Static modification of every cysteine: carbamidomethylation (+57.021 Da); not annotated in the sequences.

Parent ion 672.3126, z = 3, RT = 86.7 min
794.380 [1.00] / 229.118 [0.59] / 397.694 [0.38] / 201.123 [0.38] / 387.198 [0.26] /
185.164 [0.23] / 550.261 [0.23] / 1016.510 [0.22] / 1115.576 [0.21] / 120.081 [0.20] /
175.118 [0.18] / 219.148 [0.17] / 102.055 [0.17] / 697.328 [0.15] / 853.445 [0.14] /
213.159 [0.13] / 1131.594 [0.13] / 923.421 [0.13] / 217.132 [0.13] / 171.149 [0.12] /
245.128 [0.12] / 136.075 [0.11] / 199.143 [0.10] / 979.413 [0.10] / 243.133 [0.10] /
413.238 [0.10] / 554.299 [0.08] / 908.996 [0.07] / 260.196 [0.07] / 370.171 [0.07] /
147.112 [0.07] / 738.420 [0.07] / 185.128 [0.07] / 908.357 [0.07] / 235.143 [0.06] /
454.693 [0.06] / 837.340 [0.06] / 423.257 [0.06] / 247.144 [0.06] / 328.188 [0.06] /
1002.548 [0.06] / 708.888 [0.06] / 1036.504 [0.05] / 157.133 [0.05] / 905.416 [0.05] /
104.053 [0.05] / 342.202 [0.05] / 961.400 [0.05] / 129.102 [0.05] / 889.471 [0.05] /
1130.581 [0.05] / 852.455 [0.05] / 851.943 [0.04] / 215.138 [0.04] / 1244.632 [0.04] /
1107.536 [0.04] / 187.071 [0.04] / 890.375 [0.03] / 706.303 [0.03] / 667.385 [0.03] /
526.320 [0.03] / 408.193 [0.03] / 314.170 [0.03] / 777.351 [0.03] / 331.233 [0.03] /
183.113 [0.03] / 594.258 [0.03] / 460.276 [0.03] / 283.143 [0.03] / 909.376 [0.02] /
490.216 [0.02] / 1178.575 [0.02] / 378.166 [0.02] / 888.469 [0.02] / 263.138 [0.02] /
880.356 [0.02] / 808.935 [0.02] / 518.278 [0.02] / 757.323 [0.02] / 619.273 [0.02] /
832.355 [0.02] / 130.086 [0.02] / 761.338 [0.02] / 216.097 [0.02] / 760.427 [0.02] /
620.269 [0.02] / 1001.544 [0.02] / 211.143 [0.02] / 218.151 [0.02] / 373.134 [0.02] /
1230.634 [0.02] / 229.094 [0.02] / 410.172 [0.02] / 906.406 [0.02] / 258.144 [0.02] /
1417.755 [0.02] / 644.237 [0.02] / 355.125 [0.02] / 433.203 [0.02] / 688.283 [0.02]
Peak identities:
mz,ion
175.118,y1 +R
387.198,y3 +PD
550.261,y4 +Y
697.328,y5 +F
794.380,y6 +P
397.694,y6(2+)
923.421,y7 +E
1036.504,y8 +L
1107.536,y9 +A
1178.575,y10 +A
247.144,b2 +FV
433.203,b4 +GE
619.273,b6 +GE
706.303,b7 +S
837.340,b8 +M
979.413,b10 +AA
370.171,y3-NH3
777.351,y6-NH3
905.416,y7-H2O
906.406,y7-NH3
688.283,b7-H2O
890.375,b9-H2O
961.400,b10-H2O
219.148,a2
157.133,AL-CO internal
185.128,AL internal
187.071,GE internal
215.138,LE-CO internal
217.132,PF-CO internal
243.133,LE internal
245.128,PF internal
314.170,ALE internal
373.134,GEGE internal
408.193,PFY internal
620.269,PFYPD internal
102.055,imm E
104.053,imm M
120.081,imm F
136.075,imm Y
Candidate sequences:
  FVGEGESMAALEPFYPDR: very high, 99%
Elemental formula: C91H131N21O29S | Error: +0.9 ppm | Explained intensity: 51% | Cleavages seen: 13 of 17 | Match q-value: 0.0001 | Measured neutral mass: 2013.916 Da
Probable second peptide in the scan: LVELEQLLEEK [z=2] - y1 147.112, b2 213.159, b3 342.202, y4 518.278, y7 888.469, y8 1001.544

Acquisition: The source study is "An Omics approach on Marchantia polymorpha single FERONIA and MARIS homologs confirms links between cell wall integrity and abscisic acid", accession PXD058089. The sample was sourced from Marchantia polymorpha. Sample details: run type: fraction series; material: thallus with rhizoids; pooled conditions: Tak-1, Tak-2, Mpfer-1, Mpmri-1; extract: strong cation exchange fractionation; fraction: SCX fraction 7. The digestion used trypsin. These are HCD spectra acquired on Q Exactive Plus.